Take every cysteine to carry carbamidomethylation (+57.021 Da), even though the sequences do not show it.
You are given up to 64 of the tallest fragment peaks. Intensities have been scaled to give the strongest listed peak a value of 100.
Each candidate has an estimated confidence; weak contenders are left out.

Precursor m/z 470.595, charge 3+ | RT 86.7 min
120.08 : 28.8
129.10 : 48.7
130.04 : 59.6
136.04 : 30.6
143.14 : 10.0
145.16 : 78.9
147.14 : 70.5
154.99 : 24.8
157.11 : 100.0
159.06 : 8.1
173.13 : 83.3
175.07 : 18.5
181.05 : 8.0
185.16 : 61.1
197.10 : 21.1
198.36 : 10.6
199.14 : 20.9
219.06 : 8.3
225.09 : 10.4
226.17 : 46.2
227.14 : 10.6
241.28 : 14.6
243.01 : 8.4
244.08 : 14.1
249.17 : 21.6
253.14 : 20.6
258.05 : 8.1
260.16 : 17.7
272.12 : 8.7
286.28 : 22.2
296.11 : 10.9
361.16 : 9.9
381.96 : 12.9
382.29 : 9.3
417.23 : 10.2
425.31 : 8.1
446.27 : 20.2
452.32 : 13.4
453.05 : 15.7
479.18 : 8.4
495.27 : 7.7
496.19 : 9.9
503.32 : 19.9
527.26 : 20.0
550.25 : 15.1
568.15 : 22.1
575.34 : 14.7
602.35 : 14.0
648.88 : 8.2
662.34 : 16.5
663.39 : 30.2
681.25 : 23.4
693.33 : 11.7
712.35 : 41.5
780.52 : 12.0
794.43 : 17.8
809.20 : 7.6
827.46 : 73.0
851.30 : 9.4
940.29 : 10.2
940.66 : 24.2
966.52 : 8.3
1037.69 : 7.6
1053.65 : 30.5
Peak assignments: y(1) = 147.14, y(2) = 260.16, y(3) = 446.27, y(4) = 575.34, y(5) = 712.35, y(6) = 827.46, y(7) = 940.66, y(8) = 1053.65, y(8)^2+ = 527.26, y(11)^2+ = 648.88, b(2) = 185.16, b(3) = 286.28, y(1)-H2O = 129.10, b(5)-H2O = 452.32, a(2) = 157.11, Imm-W = 159.06
What it could be:
* LATALLDHEWIK (almost certain)
Formula: C66H104N16O18
Calculated monoisotopic mass: 1408.7715 Da
Source protein: CHK kinase-like domain-containing protein (AB1Y20_002776, A0AB34JC41)
Protein's organism: Prymnesium parvum
Stretches of unproven order: none

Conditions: Derived from Prymnesium parvum. Conditions of this sample: strain: 12B1; material: lyophilized cell pellet; extract: tryptic peptides (urea/SDS lysate). Proteins were subjected to digestion with trypsin. The instrument in this experiment was Orbitrap Fusion; ions were fragmented by HCD. Low-resolution MS/MS; allow 0.5 m/z on fragment masses.